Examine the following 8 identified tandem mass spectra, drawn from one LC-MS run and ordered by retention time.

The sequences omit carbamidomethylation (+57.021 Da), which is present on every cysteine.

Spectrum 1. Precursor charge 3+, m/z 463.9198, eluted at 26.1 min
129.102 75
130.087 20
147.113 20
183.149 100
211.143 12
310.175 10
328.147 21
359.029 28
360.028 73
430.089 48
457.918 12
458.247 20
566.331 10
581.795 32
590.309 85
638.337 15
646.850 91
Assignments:
y1-H2O	129.10
y1-NH3	130.09
y1	147.11
a2	183.15
b2	211.14
y2	310.18
prec-H2O³⁺	457.92
prec-NH3³⁺	458.25
y4	566.33
y9-NH3²⁺	581.80
y9²⁺	590.31
y10-NH3²⁺	638.34
y10²⁺	646.85
Putative IDs:
- PLNNEQKKQYK (99%)
Precursor mass error: -2.6 ppm; Species: Pseudomonas putida

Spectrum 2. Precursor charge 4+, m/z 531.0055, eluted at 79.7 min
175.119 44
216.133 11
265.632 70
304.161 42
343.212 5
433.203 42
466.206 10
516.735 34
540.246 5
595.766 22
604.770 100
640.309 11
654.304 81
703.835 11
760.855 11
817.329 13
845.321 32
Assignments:
y1	175.12
y4²⁺	265.63
y2	304.16
y3	433.20
b9²⁺	540.25
b10-H2O²⁺	595.77
b10²⁺	604.77
y16³⁺	640.31
b11²⁺	654.30
b12²⁺	703.84
b13²⁺	760.86
Putative IDs:
- TTYFRGDHTEVVNAPEER (99%)
Precursor mass error: +0.3 ppm; Species: Pseudomonas putida

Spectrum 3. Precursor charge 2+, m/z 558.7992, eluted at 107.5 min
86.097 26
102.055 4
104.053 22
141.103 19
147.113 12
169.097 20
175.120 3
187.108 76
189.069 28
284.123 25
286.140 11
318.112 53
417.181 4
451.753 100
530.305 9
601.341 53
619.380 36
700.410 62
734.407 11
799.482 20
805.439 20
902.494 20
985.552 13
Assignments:
imm. L/I	86.10
imm. E	102.06
imm. M	104.05
y1	175.12
b2	189.07
int(GEV)	286.14
b3	318.11
b4	417.18
y5	530.31
y6	601.34
y7	700.41
y8	799.48
y10	985.55
Putative IDs:
- MGEVVANALGR (90%)
Precursor mass error: +7.3 ppm; Species: Pseudomonas putida

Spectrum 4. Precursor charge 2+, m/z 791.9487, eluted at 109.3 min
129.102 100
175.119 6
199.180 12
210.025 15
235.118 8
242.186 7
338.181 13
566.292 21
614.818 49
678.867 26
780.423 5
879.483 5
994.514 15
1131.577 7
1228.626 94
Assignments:
y1	175.12
a2	199.18
int(PH)	235.12
int(LK)	242.19
y2	338.18
y9²⁺	566.29
y10²⁺	614.82
y11²⁺	678.87
y6	780.42
y7	879.48
y8	994.51
y9	1131.58
y10	1228.63
Putative IDs:
- ILKPHDVVTLEYR (99%)
Precursor mass error: -3.2 ppm; Species: Pseudomonas putida

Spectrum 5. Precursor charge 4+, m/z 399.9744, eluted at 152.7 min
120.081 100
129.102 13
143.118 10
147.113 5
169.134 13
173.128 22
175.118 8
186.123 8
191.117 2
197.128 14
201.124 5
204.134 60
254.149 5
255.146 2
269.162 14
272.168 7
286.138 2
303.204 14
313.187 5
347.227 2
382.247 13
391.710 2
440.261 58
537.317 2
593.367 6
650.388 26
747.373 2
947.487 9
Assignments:
imm. F	120.08
a2	173.13
y1	175.12
int(GK)	186.12
b2	201.12
y2-NH3	255.15
y5²⁺	269.16
y2	272.17
y4	440.26
y5	537.32
y6	650.39
b9	947.49
Putative IDs:
- SLGKFDLADIPPAPR (90%)
Precursor mass error: +0.8 ppm; Species: Pseudomonas putida

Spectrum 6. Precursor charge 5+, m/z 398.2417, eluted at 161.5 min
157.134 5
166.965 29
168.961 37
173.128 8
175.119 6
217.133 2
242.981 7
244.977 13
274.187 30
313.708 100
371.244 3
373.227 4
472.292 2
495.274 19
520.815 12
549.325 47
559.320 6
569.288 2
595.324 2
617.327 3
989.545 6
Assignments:
y1	175.12
y2	274.19
b3	373.23
b4	472.29
y8²⁺	495.27
y9²⁺	559.32
y5	617.33
y8	989.55
Putative IDs:
- MKLVTAIIKPFKLDDVR (90%)
Precursor mass error: +1.1 ppm; Species: Pseudomonas putida

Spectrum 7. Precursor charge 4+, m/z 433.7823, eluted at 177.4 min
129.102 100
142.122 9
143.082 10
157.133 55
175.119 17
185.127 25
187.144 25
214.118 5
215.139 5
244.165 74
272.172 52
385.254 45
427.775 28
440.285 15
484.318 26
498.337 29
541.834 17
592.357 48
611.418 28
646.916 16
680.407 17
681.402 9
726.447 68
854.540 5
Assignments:
y1-H2O	129.10
a2	157.13
b2	185.13
int(AAA)	214.12
y2	244.17
b5	440.29
b13²⁺	646.92
Putative IDs:
- IAAAIALKDLAKLPVPK (90%)
Precursor mass error: -1.2 ppm; Species: Pseudomonas putida

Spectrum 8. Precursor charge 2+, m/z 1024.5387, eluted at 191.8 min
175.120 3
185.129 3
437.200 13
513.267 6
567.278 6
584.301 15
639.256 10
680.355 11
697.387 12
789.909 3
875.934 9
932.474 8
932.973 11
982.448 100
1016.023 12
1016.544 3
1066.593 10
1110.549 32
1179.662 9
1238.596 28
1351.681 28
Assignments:
y1	175.12
b2	185.13
y3	437.20
b6-NH3	567.28
b6	584.30
y5	639.26
b7-NH3	680.36
b7	697.39
y13²⁺	789.91
y15²⁺	875.93
y16²⁺	932.47
y16²⁺ iso1	932.97
y8	982.45
prec-NH3²⁺	1016.02
y9	1110.55
y10	1238.60
y11	1351.68
Putative IDs:
- IAIGDNLLQKPFVSDMMR (99%)
Precursor mass error: +1.7 ppm; Species: Pseudomonas putida

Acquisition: Sampled organism(s): Pseudomonas putida KT2440. Sample details: strain: PaW85 (KT2440 isogenic); material: whole cells; genotype: rluA deletion; medium: M9 glucose + casamino acids; time: mid-log phase. Proteins were subjected to digestion with trypsin. Mass spectrometer: LTQ Orbitrap XL.